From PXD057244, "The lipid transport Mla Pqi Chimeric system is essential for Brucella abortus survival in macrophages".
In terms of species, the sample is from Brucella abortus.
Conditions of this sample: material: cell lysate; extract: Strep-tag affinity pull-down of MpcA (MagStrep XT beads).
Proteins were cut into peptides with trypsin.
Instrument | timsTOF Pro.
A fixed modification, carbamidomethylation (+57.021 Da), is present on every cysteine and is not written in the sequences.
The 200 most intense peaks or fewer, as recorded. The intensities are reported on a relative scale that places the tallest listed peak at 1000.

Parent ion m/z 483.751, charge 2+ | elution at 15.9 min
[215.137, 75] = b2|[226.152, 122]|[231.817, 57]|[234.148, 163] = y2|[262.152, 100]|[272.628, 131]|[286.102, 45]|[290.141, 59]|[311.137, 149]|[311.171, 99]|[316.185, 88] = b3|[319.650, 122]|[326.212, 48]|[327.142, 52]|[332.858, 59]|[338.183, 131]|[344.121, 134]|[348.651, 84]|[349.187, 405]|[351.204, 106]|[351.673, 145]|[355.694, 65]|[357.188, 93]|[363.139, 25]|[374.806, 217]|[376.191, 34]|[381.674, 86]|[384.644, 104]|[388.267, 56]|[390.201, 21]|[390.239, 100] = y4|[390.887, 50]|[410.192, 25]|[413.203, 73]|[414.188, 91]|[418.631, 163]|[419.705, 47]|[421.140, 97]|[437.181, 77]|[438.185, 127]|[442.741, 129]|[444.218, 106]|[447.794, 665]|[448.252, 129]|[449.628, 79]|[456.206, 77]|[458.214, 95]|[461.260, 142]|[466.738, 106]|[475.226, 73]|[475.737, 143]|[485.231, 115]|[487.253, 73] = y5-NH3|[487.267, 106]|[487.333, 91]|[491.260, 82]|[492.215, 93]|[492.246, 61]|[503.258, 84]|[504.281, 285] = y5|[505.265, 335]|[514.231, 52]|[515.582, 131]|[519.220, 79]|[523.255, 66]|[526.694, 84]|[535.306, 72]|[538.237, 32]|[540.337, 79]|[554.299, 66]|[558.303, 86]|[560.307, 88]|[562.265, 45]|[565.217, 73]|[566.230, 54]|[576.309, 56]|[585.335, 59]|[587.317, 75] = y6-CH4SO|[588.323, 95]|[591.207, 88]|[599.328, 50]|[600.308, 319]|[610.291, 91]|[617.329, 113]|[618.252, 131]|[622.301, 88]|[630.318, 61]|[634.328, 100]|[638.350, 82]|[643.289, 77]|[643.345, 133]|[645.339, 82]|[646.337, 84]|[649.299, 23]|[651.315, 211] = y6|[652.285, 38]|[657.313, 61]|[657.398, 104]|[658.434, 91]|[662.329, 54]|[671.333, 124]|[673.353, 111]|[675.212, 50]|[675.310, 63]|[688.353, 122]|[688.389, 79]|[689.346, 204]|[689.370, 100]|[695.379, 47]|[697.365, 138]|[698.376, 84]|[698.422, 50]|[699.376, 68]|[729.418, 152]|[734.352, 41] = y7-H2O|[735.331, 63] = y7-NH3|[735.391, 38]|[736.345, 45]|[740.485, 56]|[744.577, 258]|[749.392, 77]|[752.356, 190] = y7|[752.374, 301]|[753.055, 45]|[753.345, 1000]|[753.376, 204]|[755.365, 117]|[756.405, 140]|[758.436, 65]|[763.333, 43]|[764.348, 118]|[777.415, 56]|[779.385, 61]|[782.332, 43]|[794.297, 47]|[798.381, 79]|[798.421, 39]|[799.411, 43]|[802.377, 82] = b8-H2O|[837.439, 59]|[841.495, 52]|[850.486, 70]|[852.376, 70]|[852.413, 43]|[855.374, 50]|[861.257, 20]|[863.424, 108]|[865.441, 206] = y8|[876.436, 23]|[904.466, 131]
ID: TLTM[+15.9949]NGVSK (confidence 0.90)
Matched intensity: 10% | Cleavages seen: 6 of 8 | Protein match: Aminotransferase (aspC, Q57C18) | Organism: Brucella abortus | Stretches of unproven order: G6-V7, S8-K9